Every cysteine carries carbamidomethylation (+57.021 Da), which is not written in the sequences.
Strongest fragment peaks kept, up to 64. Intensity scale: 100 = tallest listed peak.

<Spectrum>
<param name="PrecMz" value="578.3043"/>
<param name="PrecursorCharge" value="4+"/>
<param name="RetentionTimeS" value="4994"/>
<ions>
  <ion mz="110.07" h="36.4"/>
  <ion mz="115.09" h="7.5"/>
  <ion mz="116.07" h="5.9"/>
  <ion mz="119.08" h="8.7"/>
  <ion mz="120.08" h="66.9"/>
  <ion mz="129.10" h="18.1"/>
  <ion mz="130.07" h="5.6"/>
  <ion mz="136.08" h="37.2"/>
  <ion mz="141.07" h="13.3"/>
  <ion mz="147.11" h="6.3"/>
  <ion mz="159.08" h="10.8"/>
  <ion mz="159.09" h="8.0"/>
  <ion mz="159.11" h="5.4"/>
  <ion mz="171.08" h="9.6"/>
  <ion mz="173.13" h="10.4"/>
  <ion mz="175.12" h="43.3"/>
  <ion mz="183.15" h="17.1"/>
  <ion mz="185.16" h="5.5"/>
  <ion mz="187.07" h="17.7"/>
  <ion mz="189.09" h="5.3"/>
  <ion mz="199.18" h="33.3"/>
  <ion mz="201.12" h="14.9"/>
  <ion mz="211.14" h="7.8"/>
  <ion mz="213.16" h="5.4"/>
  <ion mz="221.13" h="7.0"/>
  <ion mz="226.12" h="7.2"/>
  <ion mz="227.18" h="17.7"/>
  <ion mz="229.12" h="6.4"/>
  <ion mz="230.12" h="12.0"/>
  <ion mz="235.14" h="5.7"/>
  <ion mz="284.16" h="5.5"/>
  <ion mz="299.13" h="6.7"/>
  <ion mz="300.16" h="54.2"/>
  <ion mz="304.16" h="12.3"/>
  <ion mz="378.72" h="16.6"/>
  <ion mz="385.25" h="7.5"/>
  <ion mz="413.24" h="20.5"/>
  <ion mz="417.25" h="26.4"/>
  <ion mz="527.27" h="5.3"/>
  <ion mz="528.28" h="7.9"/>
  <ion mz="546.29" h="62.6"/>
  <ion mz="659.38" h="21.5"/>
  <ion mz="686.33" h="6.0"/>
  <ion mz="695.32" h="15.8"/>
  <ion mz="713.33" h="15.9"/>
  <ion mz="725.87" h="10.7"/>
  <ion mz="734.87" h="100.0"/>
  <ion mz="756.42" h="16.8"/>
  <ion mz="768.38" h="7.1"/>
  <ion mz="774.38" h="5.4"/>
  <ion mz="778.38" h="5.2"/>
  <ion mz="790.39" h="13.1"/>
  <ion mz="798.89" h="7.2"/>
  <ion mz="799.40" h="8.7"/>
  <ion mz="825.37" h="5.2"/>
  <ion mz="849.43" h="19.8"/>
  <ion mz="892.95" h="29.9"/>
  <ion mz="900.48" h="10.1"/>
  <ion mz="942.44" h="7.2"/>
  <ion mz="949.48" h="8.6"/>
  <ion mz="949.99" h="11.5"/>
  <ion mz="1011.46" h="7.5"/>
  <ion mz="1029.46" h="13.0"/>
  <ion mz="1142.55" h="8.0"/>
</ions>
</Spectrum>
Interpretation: ADLLLSTQPGREEGSPLELER, probability 0.99
Modifications: none
Precursor mass error: +0.8 ppm
Cleavages seen: 14 of 20
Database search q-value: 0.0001
Protein match: Amino acid transporter heavy chain SLC3A2 (SLC3A2, P08195)
Position in protein: 593-613
Precursor neutral mass: 2309.188 Da
Peak annotations: a_2 = 159.08, internal-ST-H2O = 171.08, internal-LS-CO = 173.13, y_1 = 175.12, internal-PL-CO = 183.15, b_2 = 187.07, internal-ST = 189.09, internal-LL-CO = 199.18, internal-LS = 201.12, internal-PL = 211.14, internal-QP = 226.12, internal-LL = 227.18, internal-DL = 229.12, internal-TQ = 230.12, b_3 = 300.16, y_2 = 304.16, y_6 2+ = 378.72, a_4 = 385.25, b_4 = 413.24, y_3 = 417.25, y_4-H2O = 528.28, y_4 = 546.29, y_5 = 659.38, b_14-NH3 2+ = 725.87, y_13 2+ = 734.87, y_6 = 756.42, y_14-NH3 2+ = 790.39, y_14 2+ = 798.89, y_14 2+ 13C = 799.40, y_15 2+ = 849.43, y_16 2+ = 892.95, y_8 = 900.48, y_17 2+ = 949.48, y_17 2+ 13C = 949.99

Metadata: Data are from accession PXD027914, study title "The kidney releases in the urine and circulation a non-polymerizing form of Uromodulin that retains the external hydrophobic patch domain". Taxon: Homo sapiens. The study asks whether a non-polymerizing form of uromodulin that keeps the external hydrophobic patch (THP+EHP) exists in urine and serum. Uromodulin was immunoprecipitated from human urine (after removing polymerizing THP) or from serum and digested with trypsin or chymotrypsin to map its C terminus by LC-MS/MS with different fragmentation modes. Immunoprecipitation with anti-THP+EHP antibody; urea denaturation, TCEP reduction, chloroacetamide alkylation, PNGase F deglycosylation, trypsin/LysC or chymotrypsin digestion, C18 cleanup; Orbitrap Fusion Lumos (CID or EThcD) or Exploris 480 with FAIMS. Sample details: material: urine; method: Orbitrap Exploris 480, FAIMS 3 compensation voltages, 180 min gradient. The proteins had been digested by trypsin. Frag. method: HCD.